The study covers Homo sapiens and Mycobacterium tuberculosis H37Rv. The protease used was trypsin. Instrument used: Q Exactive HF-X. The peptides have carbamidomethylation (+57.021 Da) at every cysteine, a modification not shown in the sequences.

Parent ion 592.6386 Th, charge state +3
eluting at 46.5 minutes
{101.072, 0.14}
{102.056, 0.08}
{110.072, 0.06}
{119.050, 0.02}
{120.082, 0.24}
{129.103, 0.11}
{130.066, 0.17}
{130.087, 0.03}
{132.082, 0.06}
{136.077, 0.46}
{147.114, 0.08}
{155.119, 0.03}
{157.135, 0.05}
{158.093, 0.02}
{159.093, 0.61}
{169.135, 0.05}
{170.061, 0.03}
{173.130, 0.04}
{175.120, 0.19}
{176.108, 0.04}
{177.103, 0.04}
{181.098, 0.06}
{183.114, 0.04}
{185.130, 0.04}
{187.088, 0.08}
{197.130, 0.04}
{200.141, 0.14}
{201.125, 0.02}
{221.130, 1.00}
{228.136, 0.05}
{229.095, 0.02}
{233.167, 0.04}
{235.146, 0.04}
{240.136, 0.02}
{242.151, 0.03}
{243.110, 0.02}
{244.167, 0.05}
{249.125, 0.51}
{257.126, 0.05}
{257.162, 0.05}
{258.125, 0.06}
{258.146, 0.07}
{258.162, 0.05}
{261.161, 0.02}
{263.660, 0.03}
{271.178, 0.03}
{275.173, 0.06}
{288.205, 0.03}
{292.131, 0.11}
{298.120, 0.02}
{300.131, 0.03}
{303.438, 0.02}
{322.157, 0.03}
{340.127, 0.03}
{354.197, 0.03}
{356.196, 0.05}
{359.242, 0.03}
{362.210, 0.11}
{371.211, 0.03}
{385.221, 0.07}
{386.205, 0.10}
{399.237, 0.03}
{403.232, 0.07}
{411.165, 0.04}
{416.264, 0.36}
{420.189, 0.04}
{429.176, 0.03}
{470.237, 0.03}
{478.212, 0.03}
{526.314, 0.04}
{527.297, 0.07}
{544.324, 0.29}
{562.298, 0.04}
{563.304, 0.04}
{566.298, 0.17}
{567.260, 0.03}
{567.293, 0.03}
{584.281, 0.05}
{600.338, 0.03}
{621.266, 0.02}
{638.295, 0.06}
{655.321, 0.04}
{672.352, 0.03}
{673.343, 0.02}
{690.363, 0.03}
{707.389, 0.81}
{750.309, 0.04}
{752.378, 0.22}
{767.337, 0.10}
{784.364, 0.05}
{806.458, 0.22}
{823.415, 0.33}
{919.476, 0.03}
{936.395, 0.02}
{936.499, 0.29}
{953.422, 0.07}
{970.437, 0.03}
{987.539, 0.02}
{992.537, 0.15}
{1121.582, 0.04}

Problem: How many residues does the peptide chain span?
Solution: Peptide length = 15 residues.

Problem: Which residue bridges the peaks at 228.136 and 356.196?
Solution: A gap of 128.060 fits glutamine (Q), residue mass 128.059.

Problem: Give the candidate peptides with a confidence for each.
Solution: NLQNNAEWVYQGAIR, very high, 99%

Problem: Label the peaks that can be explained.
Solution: 707.389 [y(6)] | 159.093 [Imm-W] | 136.077 [Imm-Y] | 416.264 [y(4)] | 544.324 [y(5)] | 806.458 [y(7)] | 175.120 [y(1)] | 992.537 [y(8)] | 200.141 [a(2)] | 101.072 [Imm-Q] | 292.131 [int YQ] | 767.337 [b(7)-17] | 102.056 [Imm-E] | 527.297 [y(5)-17] | 953.422 [b(8)-17] | 638.295 [b(6)-17] | 584.281 [b(5)] | 784.364 [b(7)] | 157.135 [int AI-28] | 228.136 [b(2)] | 257.126 [int QGA] | 356.196 [b(3)] | 655.321 [b(6)] | 1121.582 [y(9)] | 420.189 [int YQGA] | 185.130 [int AI] | 271.178 [y(2)-17] | 470.237 [b(4)] | 690.363 [y(6)-17] | 300.131 [int NNA] | 970.437 [b(8)] | 242.151 [int LQ] | 567.260 [b(5)-17] | 399.237 [y(4)-17] | 288.205 [y(2)] | 359.242 [y(3)] | 429.176 [int NNAE] | 354.197 [y(6)^2] | 229.095 [int NN] | 158.093 [y(1)-17] | 243.110 [int QN]

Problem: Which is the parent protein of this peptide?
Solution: Apolipoprotein B-100 (APOB, P04114, Homo sapiens), residues 4107 to 4121.